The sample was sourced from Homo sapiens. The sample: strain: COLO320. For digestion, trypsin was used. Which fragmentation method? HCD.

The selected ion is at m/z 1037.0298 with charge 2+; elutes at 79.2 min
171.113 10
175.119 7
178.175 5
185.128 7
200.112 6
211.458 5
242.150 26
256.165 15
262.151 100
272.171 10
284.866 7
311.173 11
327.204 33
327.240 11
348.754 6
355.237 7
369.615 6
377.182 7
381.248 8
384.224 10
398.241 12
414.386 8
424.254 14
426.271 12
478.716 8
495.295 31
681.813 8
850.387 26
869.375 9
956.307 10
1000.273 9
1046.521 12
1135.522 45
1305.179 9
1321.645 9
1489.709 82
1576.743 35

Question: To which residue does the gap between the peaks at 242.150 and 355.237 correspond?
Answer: The gap comes to 113.087. The residue that fits is leucine or isoleucine (L/I), residue mass 113.084.

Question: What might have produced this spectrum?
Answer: VAALAASPASVAVDSGSELN[Deamidated]SR
Posterior probability: 99%
Close rivals: none close

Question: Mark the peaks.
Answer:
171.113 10 b2
175.119 7 y1
178.175 5 n/a
185.128 7 AL internal
200.112 6 n/a
211.458 5 n/a
242.150 26 b3
256.165 15 AAL internal
262.151 100 y2
272.171 10 n/a
284.866 7 n/a
311.173 11 n/a
327.204 33 AALA internal
327.240 11 a4
348.754 6 n/a
355.237 7 b4
369.615 6 n/a
377.182 7 y3
381.248 8 n/a
384.224 10 n/a
398.241 12 n/a
414.386 8 n/a
424.254 14 n/a
426.271 12 b5
478.716 8 n/a
495.295 31 n/a
681.813 8 n/a
850.387 26 y8
869.375 9 n/a
956.307 10 n/a
1000.273 9 n/a
1046.521 12 n/a
1135.522 45 y11
1305.179 9 n/a
1321.645 9 n/a
1489.709 82 y15
1576.743 35 y16

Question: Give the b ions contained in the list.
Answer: b2, b3, b4 and b5.